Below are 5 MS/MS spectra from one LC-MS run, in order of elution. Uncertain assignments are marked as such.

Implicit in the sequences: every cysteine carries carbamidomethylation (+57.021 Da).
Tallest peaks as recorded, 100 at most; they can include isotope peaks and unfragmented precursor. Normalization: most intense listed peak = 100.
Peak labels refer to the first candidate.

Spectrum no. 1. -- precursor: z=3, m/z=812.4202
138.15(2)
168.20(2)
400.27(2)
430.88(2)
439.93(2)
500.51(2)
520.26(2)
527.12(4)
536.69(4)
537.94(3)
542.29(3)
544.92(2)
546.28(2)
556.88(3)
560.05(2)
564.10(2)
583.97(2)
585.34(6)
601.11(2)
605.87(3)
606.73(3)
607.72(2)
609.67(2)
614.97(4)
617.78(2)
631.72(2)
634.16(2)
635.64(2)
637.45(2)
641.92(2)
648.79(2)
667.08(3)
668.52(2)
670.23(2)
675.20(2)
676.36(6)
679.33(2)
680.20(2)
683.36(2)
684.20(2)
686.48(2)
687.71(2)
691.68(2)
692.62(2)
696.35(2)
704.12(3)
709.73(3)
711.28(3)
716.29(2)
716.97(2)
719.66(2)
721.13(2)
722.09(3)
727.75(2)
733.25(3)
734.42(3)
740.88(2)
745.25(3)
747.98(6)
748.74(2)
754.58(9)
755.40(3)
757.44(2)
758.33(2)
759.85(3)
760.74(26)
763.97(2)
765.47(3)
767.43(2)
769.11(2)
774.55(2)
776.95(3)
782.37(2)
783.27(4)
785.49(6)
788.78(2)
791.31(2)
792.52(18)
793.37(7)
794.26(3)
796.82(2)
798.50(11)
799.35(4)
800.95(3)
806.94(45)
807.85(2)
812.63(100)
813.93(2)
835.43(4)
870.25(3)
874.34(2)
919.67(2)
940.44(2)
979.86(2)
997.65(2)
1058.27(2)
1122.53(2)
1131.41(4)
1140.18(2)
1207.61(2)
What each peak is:
745.25: y9
785.49: y10-NH3
Interpretation: LCVGRAAAAAAAVAVPLAGGQEGSPGGG
Probability: 30%
Other possibilities: none of these 70%

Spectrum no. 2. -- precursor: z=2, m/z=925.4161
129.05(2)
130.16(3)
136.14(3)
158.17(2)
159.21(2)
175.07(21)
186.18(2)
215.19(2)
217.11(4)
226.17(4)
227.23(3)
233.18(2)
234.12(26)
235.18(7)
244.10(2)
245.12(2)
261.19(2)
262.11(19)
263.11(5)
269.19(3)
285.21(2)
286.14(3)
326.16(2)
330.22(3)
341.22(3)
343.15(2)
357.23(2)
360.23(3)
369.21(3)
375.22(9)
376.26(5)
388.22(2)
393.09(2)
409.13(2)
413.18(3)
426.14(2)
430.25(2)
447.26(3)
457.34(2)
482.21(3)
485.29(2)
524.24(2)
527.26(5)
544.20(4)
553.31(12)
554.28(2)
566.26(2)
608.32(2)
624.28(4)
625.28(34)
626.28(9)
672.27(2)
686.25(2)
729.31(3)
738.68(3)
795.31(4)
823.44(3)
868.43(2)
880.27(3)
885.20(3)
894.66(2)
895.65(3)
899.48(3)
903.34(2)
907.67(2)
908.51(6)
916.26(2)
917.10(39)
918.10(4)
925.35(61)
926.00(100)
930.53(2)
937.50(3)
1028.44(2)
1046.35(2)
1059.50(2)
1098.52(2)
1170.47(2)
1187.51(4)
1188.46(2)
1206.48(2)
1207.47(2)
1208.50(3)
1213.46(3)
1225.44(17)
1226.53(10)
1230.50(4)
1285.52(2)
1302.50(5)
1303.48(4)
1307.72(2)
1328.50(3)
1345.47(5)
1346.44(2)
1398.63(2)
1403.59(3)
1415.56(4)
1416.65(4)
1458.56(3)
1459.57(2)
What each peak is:
175.07: y1 +R
360.23: y3 +GQ
447.26: y4 +S
823.44: y7 +VYN
937.50: y8 +N
1225.44: y10 +QC
795.31: y13++ +ILD(+21.98)
868.43: y14++ +F
262.11: b2 +NF
375.22: b3 +I
625.28: b5 +LD(+21.98)
1403.59: b11
158.17: y1-NH3
285.21: y2-H2O
286.14: y2-NH3
343.15: y3-NH3
430.25: y4-NH3
544.20: y5-NH3
1207.47: y10-H2O
1208.50: y10-NH3
1345.47: y11-NH3
1458.56: y12-NH3
244.10: b2-H2O
357.23: b3-H2O
608.32: b5-NH3
234.12: a2
1098.52: a9
136.14: imm Y
626.28: b5 isotope
1226.53: y10 isotope
1346.44: y11-NH3 isotope
1459.57: y12-NH3 isotope
Interpretation: NFILDQCNVYNSGQR + a sodium ion in place of a proton (+21.982 Da) (site open)
Probability: 90%

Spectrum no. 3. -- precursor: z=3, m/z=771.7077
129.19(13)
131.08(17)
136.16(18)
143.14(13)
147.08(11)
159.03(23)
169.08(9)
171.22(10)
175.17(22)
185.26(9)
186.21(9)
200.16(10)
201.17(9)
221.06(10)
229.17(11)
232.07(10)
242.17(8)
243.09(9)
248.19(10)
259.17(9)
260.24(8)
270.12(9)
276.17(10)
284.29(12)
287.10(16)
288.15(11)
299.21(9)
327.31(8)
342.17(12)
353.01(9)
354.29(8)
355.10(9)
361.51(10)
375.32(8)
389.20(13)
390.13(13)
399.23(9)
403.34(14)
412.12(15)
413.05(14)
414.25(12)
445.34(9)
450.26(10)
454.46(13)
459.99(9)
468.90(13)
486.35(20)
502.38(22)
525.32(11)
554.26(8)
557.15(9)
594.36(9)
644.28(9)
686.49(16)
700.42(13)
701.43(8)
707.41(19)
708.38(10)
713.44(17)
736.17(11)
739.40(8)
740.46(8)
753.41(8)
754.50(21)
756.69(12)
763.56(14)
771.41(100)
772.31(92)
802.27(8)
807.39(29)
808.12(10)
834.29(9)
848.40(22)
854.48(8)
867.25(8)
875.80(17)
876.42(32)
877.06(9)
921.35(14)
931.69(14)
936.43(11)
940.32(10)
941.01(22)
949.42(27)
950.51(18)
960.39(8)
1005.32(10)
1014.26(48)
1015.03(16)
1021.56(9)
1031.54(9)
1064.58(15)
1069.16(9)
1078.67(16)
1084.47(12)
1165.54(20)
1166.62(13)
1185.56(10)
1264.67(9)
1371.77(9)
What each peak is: none
Interpretation: no reliable match

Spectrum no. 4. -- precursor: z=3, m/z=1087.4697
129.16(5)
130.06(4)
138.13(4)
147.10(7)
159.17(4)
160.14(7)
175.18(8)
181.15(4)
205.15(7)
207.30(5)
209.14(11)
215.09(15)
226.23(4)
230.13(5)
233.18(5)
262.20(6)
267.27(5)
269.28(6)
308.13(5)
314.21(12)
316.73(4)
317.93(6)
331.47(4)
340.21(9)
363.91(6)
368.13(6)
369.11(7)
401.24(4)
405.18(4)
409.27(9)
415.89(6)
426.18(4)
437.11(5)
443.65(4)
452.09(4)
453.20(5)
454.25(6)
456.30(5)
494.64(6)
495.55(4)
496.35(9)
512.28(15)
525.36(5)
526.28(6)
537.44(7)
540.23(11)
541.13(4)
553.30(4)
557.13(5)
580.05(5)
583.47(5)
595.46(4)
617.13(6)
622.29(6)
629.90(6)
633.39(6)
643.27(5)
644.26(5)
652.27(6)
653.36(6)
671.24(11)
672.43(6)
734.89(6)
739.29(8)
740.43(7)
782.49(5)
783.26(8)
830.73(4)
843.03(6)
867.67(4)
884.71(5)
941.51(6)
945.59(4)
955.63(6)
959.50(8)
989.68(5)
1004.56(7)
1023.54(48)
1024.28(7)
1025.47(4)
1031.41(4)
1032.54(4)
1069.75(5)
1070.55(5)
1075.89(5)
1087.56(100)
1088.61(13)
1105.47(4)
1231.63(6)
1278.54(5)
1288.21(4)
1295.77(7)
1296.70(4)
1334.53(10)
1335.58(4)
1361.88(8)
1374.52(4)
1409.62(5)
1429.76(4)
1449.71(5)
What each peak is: none
Interpretation: unknown

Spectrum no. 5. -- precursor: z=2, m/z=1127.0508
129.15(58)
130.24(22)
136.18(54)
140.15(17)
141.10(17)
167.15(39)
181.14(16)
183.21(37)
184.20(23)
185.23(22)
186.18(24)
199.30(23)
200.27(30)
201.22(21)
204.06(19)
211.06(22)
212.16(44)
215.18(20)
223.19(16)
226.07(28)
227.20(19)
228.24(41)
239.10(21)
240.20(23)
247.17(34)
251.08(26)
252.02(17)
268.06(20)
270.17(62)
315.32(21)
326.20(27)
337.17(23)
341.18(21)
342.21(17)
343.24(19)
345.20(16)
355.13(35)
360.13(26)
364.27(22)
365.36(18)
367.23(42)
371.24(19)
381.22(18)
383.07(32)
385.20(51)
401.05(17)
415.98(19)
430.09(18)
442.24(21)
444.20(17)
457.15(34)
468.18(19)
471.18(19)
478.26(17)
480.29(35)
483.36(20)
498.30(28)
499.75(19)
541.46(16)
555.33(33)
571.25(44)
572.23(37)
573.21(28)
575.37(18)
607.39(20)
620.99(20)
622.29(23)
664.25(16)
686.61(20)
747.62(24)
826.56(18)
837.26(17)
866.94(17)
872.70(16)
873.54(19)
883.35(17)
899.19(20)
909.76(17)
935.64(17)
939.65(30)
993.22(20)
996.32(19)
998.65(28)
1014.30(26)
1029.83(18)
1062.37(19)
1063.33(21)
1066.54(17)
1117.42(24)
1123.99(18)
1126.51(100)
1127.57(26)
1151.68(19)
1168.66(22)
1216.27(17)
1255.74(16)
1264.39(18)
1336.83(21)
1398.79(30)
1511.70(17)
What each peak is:
385.20: y3 +HTK
826.56: y7
939.65: y8 +L
1168.66: y11 +GGD
1398.79: y13 +DD
270.17: b3 +DGP
383.07: b4 +L
129.15: y1-H2O
498.30: b5 or y4
1511.70: y14 or b15-NH3
Interpretation: DGPLN(+0.98)MILDDGGDLTNLIHTK
Probability: 45%
Other possibilities: DGPLNMILDDGGDLTNLIHTK isolated at M+1 5%; none of these 50%
A deamidated peptide is hard to tell from a heavier isotope of the unmodified one.

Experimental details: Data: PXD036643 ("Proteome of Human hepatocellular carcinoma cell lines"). Sample: Homo sapiens. Experimental condition: run type: fraction series; strain: HCCLM3; material: cultured cells; health: hepatocellular carcinoma; medium: DMEM with 10% fetal bovine serum; extract: whole-cell lysate tryptic peptides, high-pH reversed-phase fractionated; fraction: 4. The protease used was trypsin. Spectra were acquired by HCD fragmentation; the instrument was Q Exactive HF. The fragment scans are low resolution (about ±0.5 m/z).